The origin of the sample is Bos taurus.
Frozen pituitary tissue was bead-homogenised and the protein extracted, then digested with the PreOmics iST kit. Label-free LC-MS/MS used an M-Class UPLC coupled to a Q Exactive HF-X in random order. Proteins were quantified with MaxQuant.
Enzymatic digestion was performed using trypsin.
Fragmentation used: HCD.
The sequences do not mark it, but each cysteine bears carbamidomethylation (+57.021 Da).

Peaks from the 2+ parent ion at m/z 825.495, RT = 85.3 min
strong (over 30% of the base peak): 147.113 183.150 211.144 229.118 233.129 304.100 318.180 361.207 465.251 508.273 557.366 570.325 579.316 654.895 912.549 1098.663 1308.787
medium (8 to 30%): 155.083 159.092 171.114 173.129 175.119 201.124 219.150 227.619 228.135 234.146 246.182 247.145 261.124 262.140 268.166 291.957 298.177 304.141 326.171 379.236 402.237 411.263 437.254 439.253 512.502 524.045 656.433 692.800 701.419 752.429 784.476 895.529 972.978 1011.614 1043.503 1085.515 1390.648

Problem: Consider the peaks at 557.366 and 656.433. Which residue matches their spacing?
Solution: They sit 99.067 apart, and that matches valine (V) (residue mass 99.068).

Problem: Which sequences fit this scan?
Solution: IDIPLSVQQVPTIVK
Estimated probability: 99%

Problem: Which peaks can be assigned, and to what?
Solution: y(1) = 147.113 | a(2) = 201.124 | b(2) = 229.118 | y(2) = 246.182 | internal PLS = 298.177 | internal DIP = 326.171 | b(4) = 439.253 | y(5) = 557.366 | y(12)++ = 654.895 | y(6) = 656.433 | y(8)-NH3 = 895.529 | y(8) = 912.549 | y(9) = 1011.614 | y(10) = 1098.663 | y(12) = 1308.787

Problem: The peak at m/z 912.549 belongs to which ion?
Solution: The peak at m/z 912.549 is assigned to y(8), which represents the last 8 residues (QQVPTIVK), charge 1+.

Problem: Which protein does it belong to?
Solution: Neural cell adhesion molecule L1-like protein (CHL1, A0A3Q1NDP4), residues 25 to 39.